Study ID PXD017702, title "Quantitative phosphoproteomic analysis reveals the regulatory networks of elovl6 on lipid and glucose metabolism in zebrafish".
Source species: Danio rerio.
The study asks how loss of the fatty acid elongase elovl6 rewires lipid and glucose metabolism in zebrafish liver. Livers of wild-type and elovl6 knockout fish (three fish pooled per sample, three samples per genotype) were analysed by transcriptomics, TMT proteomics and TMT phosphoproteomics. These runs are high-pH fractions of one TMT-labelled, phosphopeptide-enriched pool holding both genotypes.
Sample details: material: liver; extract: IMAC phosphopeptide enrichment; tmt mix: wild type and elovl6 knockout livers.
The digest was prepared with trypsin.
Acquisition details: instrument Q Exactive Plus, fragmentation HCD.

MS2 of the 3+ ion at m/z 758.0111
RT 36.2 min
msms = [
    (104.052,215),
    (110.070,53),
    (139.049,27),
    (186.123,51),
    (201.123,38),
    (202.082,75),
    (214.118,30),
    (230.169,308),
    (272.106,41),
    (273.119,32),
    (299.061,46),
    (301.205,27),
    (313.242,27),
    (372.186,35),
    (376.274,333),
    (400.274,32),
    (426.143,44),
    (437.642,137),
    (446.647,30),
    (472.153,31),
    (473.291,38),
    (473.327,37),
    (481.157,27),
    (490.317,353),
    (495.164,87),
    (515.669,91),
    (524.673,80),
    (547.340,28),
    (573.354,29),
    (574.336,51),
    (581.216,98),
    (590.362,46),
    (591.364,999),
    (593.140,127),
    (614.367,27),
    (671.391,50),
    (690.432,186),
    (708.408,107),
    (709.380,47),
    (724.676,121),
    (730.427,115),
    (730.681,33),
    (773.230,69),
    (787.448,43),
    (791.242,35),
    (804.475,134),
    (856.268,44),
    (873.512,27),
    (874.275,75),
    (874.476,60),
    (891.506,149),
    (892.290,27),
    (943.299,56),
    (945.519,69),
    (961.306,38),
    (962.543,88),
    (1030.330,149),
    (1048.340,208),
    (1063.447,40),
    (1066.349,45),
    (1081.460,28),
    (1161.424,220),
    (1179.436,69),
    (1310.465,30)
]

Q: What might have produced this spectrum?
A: [+42.0106]-MDHS[+79.9663]PTTSSLMASNVTNK[+229.1629]
Posterior probability: 0.99
Other candidates: none

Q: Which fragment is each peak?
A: 104.05 = Imm-M, 110.07 = Imm-H, 186.12 = internal-NV-CO, 201.12 = internal-SL, 202.08 = internal-SN, 214.12 = internal-NV, 230.17 = tag ion, 273.12 = internal-ASN, 372.19 = internal-ASNV, 376.27 = y1, 426.14 = b3, 437.64 = b7-H2O²⁺, 446.65 = b7²⁺, 473.29 = y2-NH3, 481.16 = b8-H2O²⁺, 490.32 = y2, 495.16 = b4-H3PO4, 524.67 = b9-H2O²⁺, 573.35 = y3-H2O, 574.34 = y3-NH3, 581.22 = b10-H2O²⁺, 591.36 = y3, 593.14 = b4, 690.43 = y4, 773.23 = b6-H2O, 787.45 = y5-NH3, 791.24 = b6, 804.48 = y5, 874.28 = b7-H2O, 874.48 = y6-NH3, 891.51 = y6, 892.29 = b7, 945.52 = y7-NH3, 961.31 = b8-H2O, 962.54 = y7, 1048.34 = b9-H2O, 1066.35 = b9, 1081.46 = b10-H3PO4, 1161.42 = b10-H2O, 1179.44 = b10, 1310.47 = b11

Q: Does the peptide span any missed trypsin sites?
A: No missed sites.

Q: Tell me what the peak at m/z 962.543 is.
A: The ion y7 accounts for m/z 962.543: the last 7 residues (ASNVTNK), charge 1+.

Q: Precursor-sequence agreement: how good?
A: The calculated m/z is 758.0111, so the error is 0.0 ppm.